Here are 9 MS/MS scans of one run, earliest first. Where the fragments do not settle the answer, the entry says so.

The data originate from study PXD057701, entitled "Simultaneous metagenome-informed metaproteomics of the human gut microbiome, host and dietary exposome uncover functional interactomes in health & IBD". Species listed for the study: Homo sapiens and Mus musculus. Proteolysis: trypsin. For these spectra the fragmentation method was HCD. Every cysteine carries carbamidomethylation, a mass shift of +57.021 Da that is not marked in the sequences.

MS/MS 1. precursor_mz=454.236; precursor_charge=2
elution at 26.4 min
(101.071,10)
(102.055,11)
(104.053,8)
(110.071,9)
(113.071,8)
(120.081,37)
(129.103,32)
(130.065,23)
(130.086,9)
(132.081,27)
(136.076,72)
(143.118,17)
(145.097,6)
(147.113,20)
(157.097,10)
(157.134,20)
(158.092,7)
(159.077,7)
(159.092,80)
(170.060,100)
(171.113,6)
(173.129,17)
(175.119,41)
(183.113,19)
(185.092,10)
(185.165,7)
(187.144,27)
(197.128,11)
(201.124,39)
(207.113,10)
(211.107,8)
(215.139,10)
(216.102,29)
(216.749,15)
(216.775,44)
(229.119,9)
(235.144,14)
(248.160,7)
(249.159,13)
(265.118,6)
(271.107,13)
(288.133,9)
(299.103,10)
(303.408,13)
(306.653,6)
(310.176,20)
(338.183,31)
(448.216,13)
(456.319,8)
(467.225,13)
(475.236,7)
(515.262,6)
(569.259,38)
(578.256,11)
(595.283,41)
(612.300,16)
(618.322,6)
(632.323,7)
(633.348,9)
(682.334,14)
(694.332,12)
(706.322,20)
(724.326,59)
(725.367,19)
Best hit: unassigned

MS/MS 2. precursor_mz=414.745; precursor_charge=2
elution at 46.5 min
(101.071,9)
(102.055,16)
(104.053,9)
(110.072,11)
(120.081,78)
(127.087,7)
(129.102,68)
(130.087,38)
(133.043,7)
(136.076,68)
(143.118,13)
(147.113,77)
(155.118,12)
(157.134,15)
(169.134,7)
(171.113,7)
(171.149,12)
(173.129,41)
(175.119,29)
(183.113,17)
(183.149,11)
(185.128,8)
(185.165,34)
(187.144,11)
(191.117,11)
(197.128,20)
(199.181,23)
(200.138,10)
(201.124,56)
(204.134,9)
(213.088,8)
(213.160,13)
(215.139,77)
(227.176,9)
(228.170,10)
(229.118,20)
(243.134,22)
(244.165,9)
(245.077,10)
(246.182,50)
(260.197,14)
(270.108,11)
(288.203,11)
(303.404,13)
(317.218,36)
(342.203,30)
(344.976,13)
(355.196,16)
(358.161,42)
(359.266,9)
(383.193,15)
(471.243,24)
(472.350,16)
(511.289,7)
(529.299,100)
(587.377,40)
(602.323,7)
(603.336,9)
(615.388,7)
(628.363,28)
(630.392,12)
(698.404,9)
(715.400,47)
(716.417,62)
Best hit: LSVPDGLK
Confidence: 95%
Calculated mass: 827.4753 Da
Backbone bonds with an ion: 6 of 7
Labelled peaks: y1-H2O 129.102 | y1-NH3 130.087 | y1 147.113 | a2 173.129 | b2-H2O 183.113 | b2 201.124 | y2 260.197 | PDG internal 270.108 | y3 317.218 | PDGL internal 383.193 | y5-H2O 511.289 | y5 529.299 | y6 628.363 | y7 715.400

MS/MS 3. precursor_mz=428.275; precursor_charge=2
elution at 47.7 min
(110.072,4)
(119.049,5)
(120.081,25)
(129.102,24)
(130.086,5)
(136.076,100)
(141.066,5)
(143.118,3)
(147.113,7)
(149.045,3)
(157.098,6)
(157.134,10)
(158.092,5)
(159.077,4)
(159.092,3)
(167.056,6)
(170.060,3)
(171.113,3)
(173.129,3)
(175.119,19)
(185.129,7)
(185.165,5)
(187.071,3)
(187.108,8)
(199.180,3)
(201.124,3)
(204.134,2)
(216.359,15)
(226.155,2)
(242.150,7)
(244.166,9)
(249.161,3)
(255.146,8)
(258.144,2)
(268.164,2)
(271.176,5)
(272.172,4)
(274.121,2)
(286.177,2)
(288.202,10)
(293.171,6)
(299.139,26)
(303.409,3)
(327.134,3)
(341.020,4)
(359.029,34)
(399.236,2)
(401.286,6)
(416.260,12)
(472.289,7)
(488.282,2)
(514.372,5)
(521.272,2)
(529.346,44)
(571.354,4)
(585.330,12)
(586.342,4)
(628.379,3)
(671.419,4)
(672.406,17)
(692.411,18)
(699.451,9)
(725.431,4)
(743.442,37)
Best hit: no confident match

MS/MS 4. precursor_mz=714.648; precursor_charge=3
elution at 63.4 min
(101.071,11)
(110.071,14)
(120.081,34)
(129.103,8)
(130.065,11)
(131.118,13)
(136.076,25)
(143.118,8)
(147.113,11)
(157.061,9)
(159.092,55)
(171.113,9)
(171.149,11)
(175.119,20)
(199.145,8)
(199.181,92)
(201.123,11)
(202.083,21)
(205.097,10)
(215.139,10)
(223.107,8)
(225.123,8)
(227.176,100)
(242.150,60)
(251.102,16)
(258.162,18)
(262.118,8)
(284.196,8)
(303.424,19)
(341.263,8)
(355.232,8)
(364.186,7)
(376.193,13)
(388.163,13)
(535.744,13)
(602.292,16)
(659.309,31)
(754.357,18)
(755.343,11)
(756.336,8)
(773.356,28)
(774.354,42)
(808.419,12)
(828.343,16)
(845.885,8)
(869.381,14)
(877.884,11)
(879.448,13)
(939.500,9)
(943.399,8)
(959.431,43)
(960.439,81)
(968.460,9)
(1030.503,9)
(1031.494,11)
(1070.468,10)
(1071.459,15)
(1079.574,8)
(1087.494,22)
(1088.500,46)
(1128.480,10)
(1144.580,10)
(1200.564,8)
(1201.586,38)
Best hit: SNWVM(ox)TAAHCVDSPMTYR
Confidence: 90%
Calculated mass: 2140.9129 Da
Backbone bonds with an ion: 8 of 17
Labelled peaks: immonium H 110.071 | immonium Y 136.076 | immonium W 159.092 | y1 175.119 | b2 202.083 | b3 388.163 | y6 754.357 | y14++ 828.343 | y15-CH4SO++ 845.885 | y7 869.381 | y15++ 877.884 | y8 968.460 | parent++ 1071.459 | y9 1128.480
Likely also present: LIIQWNGPESNR/2 at m/z 713.88, with b2 227.176 | y3 376.193 | y5 602.292 | y6 659.309 | y7 773.356 | y8 959.431 | y9 1087.494

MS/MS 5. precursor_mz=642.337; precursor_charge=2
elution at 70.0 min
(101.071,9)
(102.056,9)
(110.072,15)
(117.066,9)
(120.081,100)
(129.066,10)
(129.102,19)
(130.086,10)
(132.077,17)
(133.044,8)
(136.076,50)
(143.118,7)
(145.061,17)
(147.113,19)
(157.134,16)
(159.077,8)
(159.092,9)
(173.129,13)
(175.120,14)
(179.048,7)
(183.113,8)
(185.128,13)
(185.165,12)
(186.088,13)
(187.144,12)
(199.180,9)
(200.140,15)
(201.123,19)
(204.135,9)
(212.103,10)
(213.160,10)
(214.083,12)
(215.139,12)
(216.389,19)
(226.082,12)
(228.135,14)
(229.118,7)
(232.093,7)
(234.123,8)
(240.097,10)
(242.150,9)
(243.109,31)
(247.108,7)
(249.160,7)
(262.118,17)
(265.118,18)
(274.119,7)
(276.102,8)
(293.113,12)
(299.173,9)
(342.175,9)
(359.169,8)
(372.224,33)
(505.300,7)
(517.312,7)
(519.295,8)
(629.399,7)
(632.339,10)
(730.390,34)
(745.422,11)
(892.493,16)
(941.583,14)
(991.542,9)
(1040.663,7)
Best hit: EQFFNLGTSIK
Confidence: 55%
Labelled peaks: immonium Q 101.071 | a1 102.056 | immonium F 120.081 | y1-H2O 129.102 | y1-NH3 130.086 | y1 147.113 | b2-H2O 240.097 | y5 505.300

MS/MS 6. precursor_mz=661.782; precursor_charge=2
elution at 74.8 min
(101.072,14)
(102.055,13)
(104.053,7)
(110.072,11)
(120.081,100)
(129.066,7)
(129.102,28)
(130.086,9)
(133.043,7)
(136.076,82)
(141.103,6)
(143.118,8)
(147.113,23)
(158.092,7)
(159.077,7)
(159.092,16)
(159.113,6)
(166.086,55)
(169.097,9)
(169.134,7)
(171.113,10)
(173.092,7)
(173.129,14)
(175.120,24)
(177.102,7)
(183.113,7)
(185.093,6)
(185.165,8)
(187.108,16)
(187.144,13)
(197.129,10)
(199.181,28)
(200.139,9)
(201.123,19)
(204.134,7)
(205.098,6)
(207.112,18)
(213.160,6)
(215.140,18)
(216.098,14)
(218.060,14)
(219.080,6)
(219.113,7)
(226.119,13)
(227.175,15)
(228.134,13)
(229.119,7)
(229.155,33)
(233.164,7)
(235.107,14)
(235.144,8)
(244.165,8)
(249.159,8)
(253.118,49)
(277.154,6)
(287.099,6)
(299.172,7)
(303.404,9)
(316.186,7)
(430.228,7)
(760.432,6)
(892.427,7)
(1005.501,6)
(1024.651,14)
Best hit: no peptide assigned

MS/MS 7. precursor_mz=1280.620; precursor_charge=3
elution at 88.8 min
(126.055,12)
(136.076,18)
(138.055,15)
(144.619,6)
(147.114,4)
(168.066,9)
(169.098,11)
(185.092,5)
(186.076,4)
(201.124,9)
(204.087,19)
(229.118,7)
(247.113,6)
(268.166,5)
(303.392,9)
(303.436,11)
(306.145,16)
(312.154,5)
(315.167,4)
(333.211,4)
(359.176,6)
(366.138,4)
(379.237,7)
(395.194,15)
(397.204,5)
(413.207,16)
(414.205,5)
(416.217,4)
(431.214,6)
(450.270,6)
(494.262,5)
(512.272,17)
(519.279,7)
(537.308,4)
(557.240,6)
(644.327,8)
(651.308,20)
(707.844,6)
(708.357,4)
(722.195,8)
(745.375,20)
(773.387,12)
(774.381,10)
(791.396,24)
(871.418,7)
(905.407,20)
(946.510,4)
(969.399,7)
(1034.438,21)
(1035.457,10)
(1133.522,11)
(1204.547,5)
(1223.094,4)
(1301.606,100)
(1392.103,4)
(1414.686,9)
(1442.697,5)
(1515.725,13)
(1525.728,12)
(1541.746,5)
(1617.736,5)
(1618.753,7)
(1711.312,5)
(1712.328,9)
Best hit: DITTVNFPPALASGGGYTM(ox)SSQLTLPAVECPEGESVK
Confidence: 90%
Calculated mass: 3838.8281 Da
Backbone bonds with an ion: 15 of 36
Labelled peaks: immonium Y 136.076 | y1 147.114 | PA internal 169.098 | a2 201.124 | b2 229.118 | PAV internal 268.166 | b3-H2O 312.154 | TVN internal 315.167 | y3 333.211 | PPAL internal 379.237 | b4-H2O 413.207 | TTVN internal 416.217 | b4 431.214 | PPALA internal 450.270 | b5-H2O 512.272 | y5 519.279 | PAVEC internal 557.240 | b6 644.327 | y12++ 651.308 | y13++ 707.844 | y7 745.375 | b7-H2O 773.387 | b7-NH3 774.381 | b7 791.396 | b8-NH3 871.418 | y8 905.407 | y9 1034.438 | y10 1133.522 | y11 1204.547 | y12 1301.606 | y13 1414.686 | y14 1515.725

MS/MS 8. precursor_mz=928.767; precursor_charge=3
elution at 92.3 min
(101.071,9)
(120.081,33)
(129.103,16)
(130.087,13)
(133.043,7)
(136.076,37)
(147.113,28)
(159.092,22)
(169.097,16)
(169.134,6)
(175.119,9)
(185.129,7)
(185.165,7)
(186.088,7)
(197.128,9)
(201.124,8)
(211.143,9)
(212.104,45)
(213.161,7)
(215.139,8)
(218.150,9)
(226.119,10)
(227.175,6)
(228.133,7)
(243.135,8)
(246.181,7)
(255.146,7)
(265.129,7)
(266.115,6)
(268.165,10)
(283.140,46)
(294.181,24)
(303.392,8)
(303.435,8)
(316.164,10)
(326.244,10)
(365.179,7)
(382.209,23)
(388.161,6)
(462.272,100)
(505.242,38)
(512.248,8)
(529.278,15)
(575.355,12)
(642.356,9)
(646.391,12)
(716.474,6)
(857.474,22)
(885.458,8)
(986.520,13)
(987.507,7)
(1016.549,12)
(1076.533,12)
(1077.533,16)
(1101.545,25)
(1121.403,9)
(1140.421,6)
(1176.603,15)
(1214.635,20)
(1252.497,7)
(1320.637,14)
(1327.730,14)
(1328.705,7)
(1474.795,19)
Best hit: FDFM(ox)GTCTYLLVGSCGQNAALPAFK
Confidence: 90%
Calculated mass: 2783.2757 Da
Backbone bonds with an ion: 8 of 24
Labelled peaks: immonium Q 101.071 | immonium F 120.081 | y1-H2O 129.103 | y1-NH3 130.087 | immonium C(cam) 133.043 | immonium Y 136.076 | y1 147.113 | y2 294.181 | PAF internal 316.164 | LLV internal 326.244 | y4 462.272 | y5 575.355 | y6 646.391 | y10 1016.549 | y20-NH3++ 1077.533 | b9-H2O 1121.403 | b10 1252.497 | y13 1320.637

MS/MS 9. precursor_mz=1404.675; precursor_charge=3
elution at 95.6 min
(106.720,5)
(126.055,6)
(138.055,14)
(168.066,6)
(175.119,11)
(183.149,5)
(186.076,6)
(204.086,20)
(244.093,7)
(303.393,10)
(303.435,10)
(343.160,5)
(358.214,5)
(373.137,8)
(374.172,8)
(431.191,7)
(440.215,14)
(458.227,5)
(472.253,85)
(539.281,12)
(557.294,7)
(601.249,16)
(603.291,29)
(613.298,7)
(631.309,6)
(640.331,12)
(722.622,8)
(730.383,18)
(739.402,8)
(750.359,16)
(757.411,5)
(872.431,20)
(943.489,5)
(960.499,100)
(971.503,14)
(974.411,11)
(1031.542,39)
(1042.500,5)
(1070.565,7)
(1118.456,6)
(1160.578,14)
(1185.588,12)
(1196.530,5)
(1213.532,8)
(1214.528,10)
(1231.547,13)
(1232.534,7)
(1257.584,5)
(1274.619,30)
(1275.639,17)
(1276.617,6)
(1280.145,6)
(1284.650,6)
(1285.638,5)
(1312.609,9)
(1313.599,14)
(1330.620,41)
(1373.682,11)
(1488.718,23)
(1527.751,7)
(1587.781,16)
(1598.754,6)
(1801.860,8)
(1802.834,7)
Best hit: unassigned